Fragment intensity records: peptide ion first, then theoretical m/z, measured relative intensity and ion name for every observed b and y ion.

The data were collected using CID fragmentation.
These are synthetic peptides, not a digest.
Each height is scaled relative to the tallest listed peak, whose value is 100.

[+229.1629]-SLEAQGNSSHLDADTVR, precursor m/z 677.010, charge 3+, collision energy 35
827.90 : 100 = b14++, 789.41 : 88 = y7+, 561.30 : 83 = y5+, 734.87 : 77 = b12++,
375.24 : 63 = y3+, 620.81 : 62 = b10++, 559.33 : 50 = b3+, 463.74 : 46 = y8++,
630.37 : 38 = b4+, 926.47 : 37 = y8+, 758.42 : 35 = b5+, 735.85 : 29 = y14++,
636.30 : 27 = y12++, 927.96 : 25 = b16++, 1103.55 : 25 = b9+, 929.49 : 21 = b7+,
1013.50 : 17 = y9+, 607.79 : 15 = y11++, 1016.52 : 15 = b8+, 507.25 : 13 = y9++,
550.77 : 13 = y10++, 815.45 : 13 = b6+, 490.26 : 12 = y4+, 430.29 : 10 = b2+,
878.42 : 10 = b15++, 1100.53 : 10 = y10+, 770.38 : 8 = b13++, 856.91 : 8 = y16++,
800.37 : 6 = y15++, 274.19 : 4 = y2+, 317.20 : 4 = b1+, 338.67 : 4 = y6++,
1271.60 : 4 = y12+

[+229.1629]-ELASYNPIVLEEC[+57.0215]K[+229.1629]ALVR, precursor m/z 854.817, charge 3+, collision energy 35
907.47 : 100 = b6+, 1194.67 : 90 = b17++, 1102.62 : 57 = y17++, 828.49 : 53 = y12++,
1010.56 : 45 = y15++, 1145.13 : 37 = b16++, 1346.77 : 33 = y9+, 552.82 : 31 = y7++,
1088.59 : 29 = b15++, 488.30 : 27 = y6++, 543.33 : 27 = b3+, 1046.08 : 27 = y16++,
630.37 : 25 = b4+, 1233.68 : 25 = y8+, 359.21 : 24 = b1+, 472.30 : 24 = b2+,
1104.64 : 22 = y7+, 1216.68 : 22 = b9+, 1445.83 : 22 = y10+, 793.43 : 20 = b5+,
1053.07 : 20 = b14++, 885.51 : 18 = y13++, 967.04 : 18 = y14++, 673.89 : 14 = y9++,
975.60 : 14 = y6+, 1117.61 : 14 = b8+, 723.42 : 12 = y10++, 1329.76 : 12 = b10+,
1655.97 : 8 = y12+, 458.31 : 6 = y4+, 617.34 : 6 = y8++, 815.57 : 6 = y5+,
1458.80 : 6 = b11+, 1587.85 : 6 = b12+, 274.19 : 4 = y2+, 387.27 : 4 = y3+,
408.29 : 4 = y5++, 1004.53 : 4 = b7+, 1747.88 : 2 = b13+, 1770.01 : 2 = y13+

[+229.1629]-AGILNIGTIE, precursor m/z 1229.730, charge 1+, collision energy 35
698.44 : 100 = b5+, 1082.68 : 77 = b9+, 969.59 : 68 = b8+, 811.52 : 57 = b6+,
868.55 : 39 = b7+, 584.40 : 23 = b4+, 471.31 : 22 = b3+, 358.23 : 6 = b2+,
759.42 : 6 = y7+, 929.53 : 3 = y9+, 872.51 : 2 = y8+, 646.34 : 1 = y6+

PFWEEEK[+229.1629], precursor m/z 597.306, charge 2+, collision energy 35
949.48 : 100 = y5+, 634.36 : 90 = y3+, 763.40 : 76 = y4+, 505.32 : 74 = y2+,
376.28 : 62 = y1+, 560.25 : 45 = b4+, 245.13 : 30 = b2+, 689.29 : 28 = b5+,
431.21 : 27 = b3+, 475.25 : 25 = y5++, 818.34 : 23 = b6+, 548.78 : 12 = y6++,
1096.55 : 5 = y6+

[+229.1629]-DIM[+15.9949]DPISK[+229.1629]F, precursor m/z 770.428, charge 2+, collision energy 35
820.51 : 100 = y5+, 720.34 : 52 = b4+, 687.89 : 14 = b8++, 345.20 : 12 = b1+,
610.38 : 7 = y3+, 458.28 : 6 = b2+, 935.54 : 6 = y6+, 523.34 : 4 = y2+,
1195.66 : 4 = y8+, 541.79 : 3 = y7++, 605.32 : 3 = b3+, 930.48 : 3 = b6+,
1082.58 : 3 = y7+, 723.46 : 2 = y4+, 1017.51 : 1 = b7+

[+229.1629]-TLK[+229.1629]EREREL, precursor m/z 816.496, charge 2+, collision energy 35
750.95 : 100 = b8++, 686.43 : 72 = b7++, 930.60 : 40 = b4+, 702.39 : 29 = y5+,
1215.75 : 22 = b6+, 417.25 : 18 = y3+, 1086.70 : 10 = b5+, 546.29 : 8 = y4+,
608.38 : 7 = b6++, 801.56 : 6 = b3+, 543.86 : 5 = b5++, 651.39 : 5 = y8++,
594.85 : 4 = y7++, 1188.69 : 4 = y7+, 331.22 : 2 = b1+, 444.30 : 2 = b2+,
831.43 : 2 = y6+, 351.70 : 1 = y5++, 416.22 : 1 = y6++, 465.80 : 1 = b4++,
1301.77 : 1 = y8+

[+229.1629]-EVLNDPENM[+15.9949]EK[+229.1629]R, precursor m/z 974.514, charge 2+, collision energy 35
800.44 : 100 = b5+, 1148.59 : 60 = y7+, 532.38 : 7 = y2+, 574.80 : 7 = y7++,
458.28 : 4 = b2+, 685.41 : 4 = b4+, 922.50 : 4 = y5+, 1026.53 : 4 = b7+,
359.21 : 2 = b1+, 571.37 : 2 = b3+, 795.41 : 2 = y11++, 1416.65 : 2 = b10+

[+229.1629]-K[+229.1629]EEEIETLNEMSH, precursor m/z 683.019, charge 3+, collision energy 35
837.45 : 100 = b10++, 946.49 : 56 = b12++, 772.93 : 39 = b9++, 659.37 : 23 = b7++,
902.97 : 21 = b11++, 608.84 : 19 = b6++, 715.91 : 12 = b8++, 716.47 : 10 = b2+,
487.78 : 9 = b4++, 831.37 : 7 = y7+, 544.32 : 6 = b5++, 243.11 : 5 = y2+,
423.26 : 5 = b3++, 601.77 : 4 = y10++, 617.23 : 4 = y5+, 358.74 : 3 = b2++,
587.43 : 3 = b1+, 666.29 : 3 = y11++, 374.15 : 2 = y3+, 537.25 : 2 = y9++,
845.51 : 2 = b3+, 960.41 : 2 = y8+, 974.56 : 2 = b4+, 1087.64 : 2 = b5+,
1216.68 : 2 = b6+, 503.19 : 1 = y4+, 730.32 : 1 = y6+, 1073.49 : 1 = y9+,
1430.81 : 1 = b8+

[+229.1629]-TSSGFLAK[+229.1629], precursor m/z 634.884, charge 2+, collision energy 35
376.28 : 100 = y1+, 505.28 : 97 = b3+, 893.49 : 89 = b7+, 447.31 : 83 = y2+,
938.55 : 78 = y7+, 822.46 : 72 = b6+, 709.37 : 68 = b5+, 851.52 : 54 = y6+,
560.40 : 53 = y3+, 764.49 : 52 = y5+, 331.22 : 40 = b1+, 562.30 : 36 = b4+,
418.25 : 28 = b2+, 707.47 : 23 = y4+, 469.78 : 10 = y7++, 382.75 : 4 = y5++,
426.26 : 3 = y6++, 354.24 : 2 = y4++

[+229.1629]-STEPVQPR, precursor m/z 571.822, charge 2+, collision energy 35
547.29 : 100 = b3+, 596.35 : 87 = y5+, 871.47 : 36 = b6+, 743.41 : 27 = b5+,
418.25 : 18 = b2+, 175.12 : 13 = y1+, 725.39 : 13 = y6+, 400.23 : 11 = y3+,
968.53 : 11 = b7+, 317.20 : 9 = b1+, 826.44 : 9 = y7+, 272.17 : 7 = y2+,
363.20 : 7 = y6++, 413.72 : 7 = y7++, 499.30 : 7 = y4+, 644.35 : 4 = b4+